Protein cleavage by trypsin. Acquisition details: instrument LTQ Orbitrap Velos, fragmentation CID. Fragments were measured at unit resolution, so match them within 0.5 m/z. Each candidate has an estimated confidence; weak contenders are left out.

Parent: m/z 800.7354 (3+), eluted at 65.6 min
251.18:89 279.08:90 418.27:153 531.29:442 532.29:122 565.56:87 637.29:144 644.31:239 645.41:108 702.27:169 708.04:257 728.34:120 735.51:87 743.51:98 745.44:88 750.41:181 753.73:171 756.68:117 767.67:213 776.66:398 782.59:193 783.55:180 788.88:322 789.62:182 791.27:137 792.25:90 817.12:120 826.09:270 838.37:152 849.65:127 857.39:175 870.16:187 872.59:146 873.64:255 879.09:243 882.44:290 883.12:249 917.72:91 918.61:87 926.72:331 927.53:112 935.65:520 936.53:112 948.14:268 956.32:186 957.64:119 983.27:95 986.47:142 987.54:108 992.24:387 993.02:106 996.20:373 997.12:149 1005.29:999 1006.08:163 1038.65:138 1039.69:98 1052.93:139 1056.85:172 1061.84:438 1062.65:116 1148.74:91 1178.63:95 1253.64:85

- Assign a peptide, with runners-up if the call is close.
  #1 DYINMIVHPAVTDEGTLIENR (firm, 99%)

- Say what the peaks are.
  251.18 = a2, 279.08 = b2, 418.27 = y3, 531.29 = y4, 532.29 = y4 isotope, 637.29 = b5, 644.31 = y5, 645.41 = y5 isotope, 708.04 = y13(2+), 735.51 = b13(2+), 745.44 = y6, 750.41 = b6, 776.66 = y14(2+), 826.09 = y15(2+), 879.09 = b16(2+), 882.44 = y16(2+), 926.72 = b17-H2O(2+), 935.65 = b17(2+), 948.14 = y17(2+), 986.47 = b8, 987.54 = b8 isotope, 992.24 = b18(2+), 996.20 = y18-H2O(2+), 1005.29 = y18(2+), 1056.85 = b19(2+), 1061.84 = y19(2+), 1253.64 = b11

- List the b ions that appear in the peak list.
  b2, b5, b6, b8, b11, b13, b16, b17, b18 and b19.

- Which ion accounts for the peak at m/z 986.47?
  The identity of the m/z 986.47 peak is b8: the first 8 residues (DYINMIVH), charge 1+.

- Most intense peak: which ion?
  The peak at m/z 1005.29 is the ion y18(2+), which here means the last 18 residues (NMIVHPAVTDEGTLIENR), charge 2+.